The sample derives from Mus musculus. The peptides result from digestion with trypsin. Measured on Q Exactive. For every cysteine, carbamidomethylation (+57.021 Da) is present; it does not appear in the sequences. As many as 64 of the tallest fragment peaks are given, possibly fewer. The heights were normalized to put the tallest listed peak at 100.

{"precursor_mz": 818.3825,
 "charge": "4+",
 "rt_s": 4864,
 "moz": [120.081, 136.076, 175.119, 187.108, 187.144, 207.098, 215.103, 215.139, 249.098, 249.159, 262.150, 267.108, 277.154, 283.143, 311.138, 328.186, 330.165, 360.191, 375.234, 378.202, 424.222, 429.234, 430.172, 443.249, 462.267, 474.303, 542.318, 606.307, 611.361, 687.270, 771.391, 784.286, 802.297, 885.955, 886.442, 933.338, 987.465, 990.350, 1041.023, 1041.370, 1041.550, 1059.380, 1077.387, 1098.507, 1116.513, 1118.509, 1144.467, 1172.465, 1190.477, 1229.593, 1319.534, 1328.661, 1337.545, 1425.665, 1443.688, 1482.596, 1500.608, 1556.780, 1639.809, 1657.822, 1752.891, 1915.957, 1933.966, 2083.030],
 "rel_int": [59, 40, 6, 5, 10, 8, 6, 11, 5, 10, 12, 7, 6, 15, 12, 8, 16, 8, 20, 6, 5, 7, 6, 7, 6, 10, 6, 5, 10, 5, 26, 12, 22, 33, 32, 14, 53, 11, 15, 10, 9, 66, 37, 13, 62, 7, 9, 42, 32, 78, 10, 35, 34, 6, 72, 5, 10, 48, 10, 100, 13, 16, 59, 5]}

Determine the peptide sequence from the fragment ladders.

At charge 4+, a precursor m/z of 818.3825 gives a neutral mass of 3269.501 Da.

Starting from water plus a proton (19.018), the y series reads from the C-terminus:
y1 175.119: +156.101 = R
y2 262.150: +87.031 = S
y3 375.234: +113.084 = L/I
y4 474.303: +99.069 = V
y5 611.361: +137.058 = H
y6 771.391: +160.030 = C(+57.02)
y8 987.465: +216.074 = a gap (could be D + T, or E + S, in either order)
y9 1116.513: +129.048 = E
y10 1229.593: +113.080 = L/I
y11 1328.661: +99.068 = V
y12 1443.688: +115.027 = D
y13 1556.780: +113.092 = L/I
y14 1657.822: +101.042 = T
y16 1933.966: +276.144 = a gap (could be L/I + Y, in either order)
Difference between MH+ and the last y ion: 1336.54 = a gap of unknown composition

Reading from the N-terminal end, the b series starts at a proton (1.007):
b2 267.108: +266.101 = a gap (could be E + H, in either order)
b3 430.172: +163.064 = Y
b5 687.270: +257.098 = a gap (could be A + W, or C(+57.02) + P, or E + Q, in either order)
b6 802.297: +115.027 = D
b7 933.338: +131.041 = M
b9 1077.387: +144.049 = a gap (could be G + S, in either order)
b10 1190.477: +113.090 = L/I
b11 1337.545: +147.068 = F
b12 1500.608: +163.063 = Y

The complement of y 1657.822 lies 113.09 from b 1500.608: L/I

Putting the steps together: [266.101]Y[257.098]DM[144.049]LFYLTLDVLE[216.074]CHVLSR. This is not a full sequence. Mass does not tell L from I, so L stands for either.

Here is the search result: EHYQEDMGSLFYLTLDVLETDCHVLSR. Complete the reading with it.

266.101 = EH (calculated 266.102)
257.098 = QE (calculated 257.101)
144.049 = GS (calculated 144.053)
216.074 = TD (calculated 216.075)
Calculated mass 3269.501 Da; observed 3269.501 Da.

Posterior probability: 98%
Annotated peaks: 1657.822: y14; 1229.593: y10; 1443.688: y12; 1059.380: b9-H2O; 1116.513: y9; 1933.966: y16; 120.081: imm. F; 987.465: y8; 1556.780: y13; 1172.465: b10-H2O; 136.076: imm. Y; 1077.387: b9; 1328.661: y11; 1337.545: b11; 885.955: y15++; 1190.477: b10; 771.391: y6; 802.297: b6; 375.234: y3; 330.165: int(TLD); 1915.957: y16-H2O; 1041.023: y17++; 283.143: int(FY-CO); 933.338: b7; 1752.891: y15-H2O; 1098.507: y9-H2O; 262.150: y2; 311.138: int(FY); 784.286: b6-H2O; 215.139: int(LT); 1500.608: b12; 187.144: int(LT-CO); 474.303: y4; 1319.534: b11-H2O; 1639.809: y14-H2O; 611.361: y5; 249.159: int(YL-CO); 360.191: int(YLT-H2O); 328.186: int(LDV); 429.234: int(TLDV); 267.108: b2; 443.249: int(LTLD); 277.154: int(YL); 175.119: y1; 378.202: int(YLT); 430.172: b3; 1425.665: y12-H2O; 215.103: int(DV); 187.108: int(DV-CO); 424.222: int(LFY); 1482.596: b12-H2O; 249.098: b2-H2O; 687.270: b5